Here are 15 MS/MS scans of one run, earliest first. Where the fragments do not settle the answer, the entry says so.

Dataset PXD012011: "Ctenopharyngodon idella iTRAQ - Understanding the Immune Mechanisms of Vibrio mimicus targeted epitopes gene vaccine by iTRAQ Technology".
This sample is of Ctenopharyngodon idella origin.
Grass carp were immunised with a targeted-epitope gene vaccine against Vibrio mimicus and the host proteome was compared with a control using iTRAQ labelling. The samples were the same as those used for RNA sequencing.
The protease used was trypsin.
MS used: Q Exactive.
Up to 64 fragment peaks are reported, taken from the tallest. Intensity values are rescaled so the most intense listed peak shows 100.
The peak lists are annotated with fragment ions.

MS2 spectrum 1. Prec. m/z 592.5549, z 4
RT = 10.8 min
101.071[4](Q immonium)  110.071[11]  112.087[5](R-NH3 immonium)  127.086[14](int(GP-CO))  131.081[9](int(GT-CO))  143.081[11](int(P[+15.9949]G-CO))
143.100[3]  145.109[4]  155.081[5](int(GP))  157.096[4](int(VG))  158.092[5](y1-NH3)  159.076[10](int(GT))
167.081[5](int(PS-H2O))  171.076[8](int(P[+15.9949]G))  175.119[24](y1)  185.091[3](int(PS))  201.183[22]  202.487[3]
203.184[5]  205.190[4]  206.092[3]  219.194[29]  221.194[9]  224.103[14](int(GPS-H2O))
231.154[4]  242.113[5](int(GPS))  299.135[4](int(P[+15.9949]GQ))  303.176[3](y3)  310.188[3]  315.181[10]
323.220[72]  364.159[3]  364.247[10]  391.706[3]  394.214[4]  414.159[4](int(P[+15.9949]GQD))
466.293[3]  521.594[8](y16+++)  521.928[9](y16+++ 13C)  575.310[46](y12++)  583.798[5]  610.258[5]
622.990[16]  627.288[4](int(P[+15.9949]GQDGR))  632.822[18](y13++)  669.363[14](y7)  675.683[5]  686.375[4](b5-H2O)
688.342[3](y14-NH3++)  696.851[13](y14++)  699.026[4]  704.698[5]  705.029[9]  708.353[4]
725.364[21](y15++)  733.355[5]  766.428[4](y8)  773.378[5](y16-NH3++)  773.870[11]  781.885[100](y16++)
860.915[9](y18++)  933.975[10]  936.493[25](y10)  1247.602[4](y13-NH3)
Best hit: [+304.2054]-TGPSGTP[+15.9949]GQDGRP[+15.9949]GPP[+15.9949]GPVGAR (confidence 0.65)

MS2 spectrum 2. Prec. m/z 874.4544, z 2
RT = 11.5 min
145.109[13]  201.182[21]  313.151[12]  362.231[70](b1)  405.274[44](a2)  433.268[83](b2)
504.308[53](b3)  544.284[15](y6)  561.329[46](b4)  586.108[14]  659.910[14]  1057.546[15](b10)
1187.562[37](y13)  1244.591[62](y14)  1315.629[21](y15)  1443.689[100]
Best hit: [+304.2054]-GAAGPP[+15.9949]GATGFP[+15.9949]GAAGR (confidence 0.35)

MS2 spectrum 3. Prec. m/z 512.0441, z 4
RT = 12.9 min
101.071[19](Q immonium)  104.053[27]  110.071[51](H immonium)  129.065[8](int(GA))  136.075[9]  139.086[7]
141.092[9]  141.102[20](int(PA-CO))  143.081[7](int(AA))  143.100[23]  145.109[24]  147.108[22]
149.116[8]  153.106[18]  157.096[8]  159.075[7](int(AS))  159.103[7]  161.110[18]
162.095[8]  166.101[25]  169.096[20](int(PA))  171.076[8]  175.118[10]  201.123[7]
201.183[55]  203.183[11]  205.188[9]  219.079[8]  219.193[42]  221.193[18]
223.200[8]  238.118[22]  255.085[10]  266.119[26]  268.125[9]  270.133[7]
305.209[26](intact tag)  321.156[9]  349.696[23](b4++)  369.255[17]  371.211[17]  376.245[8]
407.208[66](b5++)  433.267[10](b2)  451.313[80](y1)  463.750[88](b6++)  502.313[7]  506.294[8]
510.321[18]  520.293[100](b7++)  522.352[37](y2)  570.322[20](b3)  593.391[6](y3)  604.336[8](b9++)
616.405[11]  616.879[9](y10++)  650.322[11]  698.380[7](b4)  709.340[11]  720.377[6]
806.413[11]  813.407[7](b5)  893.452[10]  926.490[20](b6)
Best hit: [+304.2054]-GAHQN[+0.9840]IIPASTGAAK[+304.2054] (confidence 0.98)

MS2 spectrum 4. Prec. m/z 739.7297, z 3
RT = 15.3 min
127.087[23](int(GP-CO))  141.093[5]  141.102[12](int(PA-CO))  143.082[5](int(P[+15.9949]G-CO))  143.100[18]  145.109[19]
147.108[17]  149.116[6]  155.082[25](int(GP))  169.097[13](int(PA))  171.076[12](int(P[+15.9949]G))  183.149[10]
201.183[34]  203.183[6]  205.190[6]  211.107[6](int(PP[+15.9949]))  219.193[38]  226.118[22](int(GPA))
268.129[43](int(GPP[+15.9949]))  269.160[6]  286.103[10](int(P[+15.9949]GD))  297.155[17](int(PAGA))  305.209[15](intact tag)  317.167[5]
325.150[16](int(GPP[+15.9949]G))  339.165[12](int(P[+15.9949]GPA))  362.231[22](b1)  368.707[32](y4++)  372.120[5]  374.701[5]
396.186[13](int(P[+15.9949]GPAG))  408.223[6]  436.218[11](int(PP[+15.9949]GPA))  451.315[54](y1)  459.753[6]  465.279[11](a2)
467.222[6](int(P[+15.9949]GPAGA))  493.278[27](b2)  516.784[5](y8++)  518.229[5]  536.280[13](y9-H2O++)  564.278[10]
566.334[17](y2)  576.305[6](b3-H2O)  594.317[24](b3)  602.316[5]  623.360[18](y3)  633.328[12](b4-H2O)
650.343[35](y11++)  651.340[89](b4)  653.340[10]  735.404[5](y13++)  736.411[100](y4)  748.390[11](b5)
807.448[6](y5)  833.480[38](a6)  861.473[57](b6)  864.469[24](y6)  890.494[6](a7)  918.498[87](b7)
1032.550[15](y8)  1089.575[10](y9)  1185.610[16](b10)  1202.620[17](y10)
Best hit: [+304.2054]-GMTGPIGPP[+15.9949]GPAGAP[+15.9949]GDK[+304.2054] (confidence 0.90)

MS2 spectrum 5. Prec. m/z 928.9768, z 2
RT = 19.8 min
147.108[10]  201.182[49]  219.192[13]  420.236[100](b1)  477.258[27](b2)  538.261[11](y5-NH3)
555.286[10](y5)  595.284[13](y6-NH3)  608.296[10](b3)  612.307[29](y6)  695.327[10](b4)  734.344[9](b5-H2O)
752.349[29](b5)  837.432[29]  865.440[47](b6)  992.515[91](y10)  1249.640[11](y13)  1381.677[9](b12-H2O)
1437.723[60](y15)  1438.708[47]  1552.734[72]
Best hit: [+304.2054]-DGMSGLP[+15.9949]GPIGPP[+15.9949]GP[+15.9949]R (confidence 0.35); else [+304.2054]-DGMSGLP[+15.9949]GPIGP[+15.9949]P[+15.9949]GPR (confidence 0.35)
The site of the modification is ambiguous.

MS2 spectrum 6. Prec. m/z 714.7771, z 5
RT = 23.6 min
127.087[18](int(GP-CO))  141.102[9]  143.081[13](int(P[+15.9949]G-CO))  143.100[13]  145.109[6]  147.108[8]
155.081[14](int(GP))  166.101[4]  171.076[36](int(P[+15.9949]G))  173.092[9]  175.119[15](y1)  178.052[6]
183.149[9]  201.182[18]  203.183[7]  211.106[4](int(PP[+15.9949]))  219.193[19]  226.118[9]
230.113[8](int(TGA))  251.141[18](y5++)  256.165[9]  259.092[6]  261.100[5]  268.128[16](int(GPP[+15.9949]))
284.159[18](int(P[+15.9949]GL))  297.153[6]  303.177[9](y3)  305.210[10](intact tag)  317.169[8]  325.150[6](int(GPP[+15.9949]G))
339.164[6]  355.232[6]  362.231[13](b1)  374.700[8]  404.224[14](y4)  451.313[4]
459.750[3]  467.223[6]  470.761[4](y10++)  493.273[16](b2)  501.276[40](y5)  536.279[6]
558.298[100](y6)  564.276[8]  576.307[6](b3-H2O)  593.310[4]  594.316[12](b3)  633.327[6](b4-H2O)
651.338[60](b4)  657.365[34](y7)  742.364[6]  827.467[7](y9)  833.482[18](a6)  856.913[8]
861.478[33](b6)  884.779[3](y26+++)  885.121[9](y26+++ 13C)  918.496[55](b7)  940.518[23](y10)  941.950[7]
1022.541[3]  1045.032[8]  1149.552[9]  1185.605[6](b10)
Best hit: [+304.2054]-GMTGPIGPP[+15.9949]GP[+15.9949]AGAP[+15.9949]GDK[+304.2054]GETGAP[+15.9949]GLVGPTGAR (confidence 0.25)

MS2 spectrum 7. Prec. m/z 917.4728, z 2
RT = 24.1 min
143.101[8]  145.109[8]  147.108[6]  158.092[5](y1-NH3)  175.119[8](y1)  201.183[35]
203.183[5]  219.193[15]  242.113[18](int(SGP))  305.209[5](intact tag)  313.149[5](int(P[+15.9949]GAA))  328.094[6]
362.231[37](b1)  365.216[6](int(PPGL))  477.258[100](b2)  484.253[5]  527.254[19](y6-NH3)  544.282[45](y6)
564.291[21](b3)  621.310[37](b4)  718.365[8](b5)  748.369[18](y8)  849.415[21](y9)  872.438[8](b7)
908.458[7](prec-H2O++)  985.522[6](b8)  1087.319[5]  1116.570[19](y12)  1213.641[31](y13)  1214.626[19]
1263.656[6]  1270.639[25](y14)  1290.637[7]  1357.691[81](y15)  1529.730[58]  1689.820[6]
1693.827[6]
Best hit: [+304.2054]-GDSGPPGLTGFP[+15.9949]GAAGR (confidence 0.70)

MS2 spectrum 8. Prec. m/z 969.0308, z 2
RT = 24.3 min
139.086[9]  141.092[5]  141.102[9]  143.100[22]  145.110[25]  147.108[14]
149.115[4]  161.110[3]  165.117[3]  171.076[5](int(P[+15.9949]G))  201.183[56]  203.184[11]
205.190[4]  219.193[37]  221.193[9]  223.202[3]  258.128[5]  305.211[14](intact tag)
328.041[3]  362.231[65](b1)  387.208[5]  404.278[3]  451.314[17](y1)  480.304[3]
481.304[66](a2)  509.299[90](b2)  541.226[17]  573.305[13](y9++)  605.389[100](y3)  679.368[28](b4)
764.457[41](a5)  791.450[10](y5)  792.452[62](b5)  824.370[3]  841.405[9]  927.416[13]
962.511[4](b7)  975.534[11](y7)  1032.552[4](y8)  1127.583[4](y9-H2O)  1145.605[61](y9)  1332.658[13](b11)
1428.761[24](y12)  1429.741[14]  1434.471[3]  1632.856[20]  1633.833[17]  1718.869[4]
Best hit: [+304.2054]-GFP[+15.9949]GLP[+15.9949]GPSGEPGK[+304.2054] (confidence 0.75)

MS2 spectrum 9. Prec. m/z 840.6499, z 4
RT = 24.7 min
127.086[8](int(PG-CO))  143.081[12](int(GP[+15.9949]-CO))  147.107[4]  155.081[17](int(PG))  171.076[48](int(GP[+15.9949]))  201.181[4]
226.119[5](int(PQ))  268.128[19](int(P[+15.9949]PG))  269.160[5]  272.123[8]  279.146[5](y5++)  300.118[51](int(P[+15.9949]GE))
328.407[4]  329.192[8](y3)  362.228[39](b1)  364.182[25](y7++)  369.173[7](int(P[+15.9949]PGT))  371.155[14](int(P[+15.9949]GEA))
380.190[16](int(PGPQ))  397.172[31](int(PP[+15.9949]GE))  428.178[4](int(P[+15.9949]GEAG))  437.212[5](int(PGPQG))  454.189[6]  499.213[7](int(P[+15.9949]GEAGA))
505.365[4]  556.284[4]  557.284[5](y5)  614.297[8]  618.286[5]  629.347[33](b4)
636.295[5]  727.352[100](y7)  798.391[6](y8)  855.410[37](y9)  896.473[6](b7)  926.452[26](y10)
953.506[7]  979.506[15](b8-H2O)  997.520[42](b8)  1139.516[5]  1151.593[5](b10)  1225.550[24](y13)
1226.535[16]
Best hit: [+304.2054]-GP[+15.9949]PGP[+15.9949]PGTPGPQGFTGPP[+15.9949]GEP[+15.9949]GEAGAP[+15.9949]GPMGPR (confidence 0.10); else [+304.2054]-GPP[+15.9949]GP[+15.9949]PGTPGP[+15.9949]QGFTGPPGEP[+15.9949]GEAGAP[+15.9949]GPMGPR (confidence 0.10); else [+304.2054]-GP[+15.9949]PGPP[+15.9949]GTPGP[+15.9949]QGFTGPPGEP[+15.9949]GEAGAP[+15.9949]GPMGPR (confidence 0.10)
The site of the modification is ambiguous.

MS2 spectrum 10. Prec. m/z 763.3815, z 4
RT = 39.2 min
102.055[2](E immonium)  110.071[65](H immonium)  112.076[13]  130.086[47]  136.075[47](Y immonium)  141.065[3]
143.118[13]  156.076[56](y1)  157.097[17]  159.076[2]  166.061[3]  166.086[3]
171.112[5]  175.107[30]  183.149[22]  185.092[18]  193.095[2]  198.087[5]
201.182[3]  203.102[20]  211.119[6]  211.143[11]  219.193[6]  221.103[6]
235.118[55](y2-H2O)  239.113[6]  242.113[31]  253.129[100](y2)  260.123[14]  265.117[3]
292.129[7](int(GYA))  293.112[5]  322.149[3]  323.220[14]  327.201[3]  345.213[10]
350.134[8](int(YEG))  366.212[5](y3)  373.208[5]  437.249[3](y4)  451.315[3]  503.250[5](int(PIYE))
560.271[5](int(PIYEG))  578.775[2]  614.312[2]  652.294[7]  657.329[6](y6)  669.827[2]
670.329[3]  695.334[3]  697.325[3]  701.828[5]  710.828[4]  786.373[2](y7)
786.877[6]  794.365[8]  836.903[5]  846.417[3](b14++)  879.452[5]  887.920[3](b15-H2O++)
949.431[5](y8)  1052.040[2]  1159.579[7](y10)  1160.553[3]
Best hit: [+304.2054]-TTGIVM[+15.9949]DSGDGVTHTVPIYEGYALPH (confidence 0.50); else [+304.2054]-TTGIVMDSGDGVTH[+15.9949]TVPIYEGYALPH (confidence 0.35)
The site of the modification is ambiguous.

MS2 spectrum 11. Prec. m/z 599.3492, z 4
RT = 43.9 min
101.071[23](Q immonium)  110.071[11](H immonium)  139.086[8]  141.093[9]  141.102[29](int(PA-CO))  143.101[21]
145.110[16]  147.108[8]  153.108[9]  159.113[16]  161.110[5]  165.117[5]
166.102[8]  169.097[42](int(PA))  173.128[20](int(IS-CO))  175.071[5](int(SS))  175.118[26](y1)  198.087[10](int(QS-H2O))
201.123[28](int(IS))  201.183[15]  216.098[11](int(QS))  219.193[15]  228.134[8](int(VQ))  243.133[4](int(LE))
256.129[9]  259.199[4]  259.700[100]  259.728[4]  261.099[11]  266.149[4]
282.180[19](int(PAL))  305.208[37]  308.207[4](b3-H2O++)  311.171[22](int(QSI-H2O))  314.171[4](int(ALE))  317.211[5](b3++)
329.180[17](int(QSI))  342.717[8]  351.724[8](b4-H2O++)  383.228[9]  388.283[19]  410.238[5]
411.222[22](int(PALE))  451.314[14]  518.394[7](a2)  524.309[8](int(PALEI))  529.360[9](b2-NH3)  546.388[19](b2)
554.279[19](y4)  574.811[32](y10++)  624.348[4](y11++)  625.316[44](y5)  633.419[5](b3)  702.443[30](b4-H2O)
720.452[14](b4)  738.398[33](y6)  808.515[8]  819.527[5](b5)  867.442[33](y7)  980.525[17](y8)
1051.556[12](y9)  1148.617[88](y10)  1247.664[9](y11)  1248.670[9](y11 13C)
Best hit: K[+304.2054]ISSVQSIVPALEIANQHR (confidence 0.95)

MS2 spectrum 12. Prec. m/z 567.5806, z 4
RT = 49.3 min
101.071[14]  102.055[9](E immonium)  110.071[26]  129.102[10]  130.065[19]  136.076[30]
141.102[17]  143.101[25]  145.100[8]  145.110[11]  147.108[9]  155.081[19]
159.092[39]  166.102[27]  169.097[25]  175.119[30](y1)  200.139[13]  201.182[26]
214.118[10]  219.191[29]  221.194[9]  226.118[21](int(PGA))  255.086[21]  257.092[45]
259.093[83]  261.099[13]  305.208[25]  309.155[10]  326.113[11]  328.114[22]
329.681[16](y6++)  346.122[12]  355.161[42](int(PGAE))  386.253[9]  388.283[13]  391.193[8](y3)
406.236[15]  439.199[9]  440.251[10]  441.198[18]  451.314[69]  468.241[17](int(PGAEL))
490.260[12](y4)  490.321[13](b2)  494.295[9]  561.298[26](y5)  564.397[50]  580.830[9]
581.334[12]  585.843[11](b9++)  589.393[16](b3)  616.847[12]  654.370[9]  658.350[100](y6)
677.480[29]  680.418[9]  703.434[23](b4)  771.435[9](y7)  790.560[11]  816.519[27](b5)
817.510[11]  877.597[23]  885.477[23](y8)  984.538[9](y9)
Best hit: K[+304.2054]GVNLPGAELVNLPAVSER (confidence 0.99)

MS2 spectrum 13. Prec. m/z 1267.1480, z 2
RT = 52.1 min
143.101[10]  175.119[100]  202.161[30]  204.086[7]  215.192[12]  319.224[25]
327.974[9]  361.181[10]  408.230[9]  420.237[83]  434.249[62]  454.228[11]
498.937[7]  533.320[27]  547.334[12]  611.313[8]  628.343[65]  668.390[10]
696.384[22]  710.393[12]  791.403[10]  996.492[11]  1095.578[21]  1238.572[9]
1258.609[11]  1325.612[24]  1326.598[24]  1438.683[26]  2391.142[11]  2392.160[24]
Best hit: none found

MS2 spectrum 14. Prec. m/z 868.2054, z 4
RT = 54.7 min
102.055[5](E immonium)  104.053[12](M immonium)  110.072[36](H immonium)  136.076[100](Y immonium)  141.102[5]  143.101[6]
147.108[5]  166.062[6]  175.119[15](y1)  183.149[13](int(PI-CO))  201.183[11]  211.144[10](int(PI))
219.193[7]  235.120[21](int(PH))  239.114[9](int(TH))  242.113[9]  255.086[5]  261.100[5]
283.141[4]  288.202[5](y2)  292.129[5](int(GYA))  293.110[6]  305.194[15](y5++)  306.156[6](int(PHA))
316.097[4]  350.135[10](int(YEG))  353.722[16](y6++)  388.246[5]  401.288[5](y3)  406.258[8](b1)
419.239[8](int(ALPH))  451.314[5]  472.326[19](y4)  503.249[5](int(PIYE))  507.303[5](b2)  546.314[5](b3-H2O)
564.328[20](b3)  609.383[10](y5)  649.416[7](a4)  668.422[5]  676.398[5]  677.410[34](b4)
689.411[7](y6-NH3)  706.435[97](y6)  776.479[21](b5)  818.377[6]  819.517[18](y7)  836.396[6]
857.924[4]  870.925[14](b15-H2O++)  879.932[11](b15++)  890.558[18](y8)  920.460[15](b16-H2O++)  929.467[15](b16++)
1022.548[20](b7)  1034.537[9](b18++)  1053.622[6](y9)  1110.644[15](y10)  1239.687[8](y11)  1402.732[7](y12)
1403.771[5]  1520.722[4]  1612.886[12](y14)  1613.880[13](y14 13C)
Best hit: [+304.2054]-TTGIVMDSGD[-18.0106]GVTHTVPIYEGYALPHAILR (confidence 0.45); else [+304.2054]-TTGIVMDS[-18.0106]GDGVTHTVPIYEGYALPHAILR (confidence 0.40)
The site of the modification is ambiguous.

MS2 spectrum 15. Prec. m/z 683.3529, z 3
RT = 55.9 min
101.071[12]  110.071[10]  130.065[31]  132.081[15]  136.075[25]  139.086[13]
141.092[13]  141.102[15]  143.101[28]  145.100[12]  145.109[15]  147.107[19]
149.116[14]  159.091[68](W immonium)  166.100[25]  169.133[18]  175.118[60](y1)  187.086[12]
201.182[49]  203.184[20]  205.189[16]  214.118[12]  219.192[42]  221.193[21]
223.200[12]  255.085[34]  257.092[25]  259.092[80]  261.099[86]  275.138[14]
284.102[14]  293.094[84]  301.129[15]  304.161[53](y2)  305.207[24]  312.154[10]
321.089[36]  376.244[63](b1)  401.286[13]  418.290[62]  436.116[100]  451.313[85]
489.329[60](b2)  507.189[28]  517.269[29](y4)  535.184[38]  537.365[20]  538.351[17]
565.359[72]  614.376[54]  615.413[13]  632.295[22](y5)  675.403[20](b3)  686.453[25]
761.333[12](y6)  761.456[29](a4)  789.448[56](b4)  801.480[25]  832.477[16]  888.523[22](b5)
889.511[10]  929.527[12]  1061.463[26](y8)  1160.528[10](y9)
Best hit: [+304.2054]-AIWNVVNWEN[+0.9840]VNER (confidence 0.75); else [+304.2054]-AIWNVVNWENVN[+0.9840]ER (confidence 0.25)
The site of the modification is ambiguous.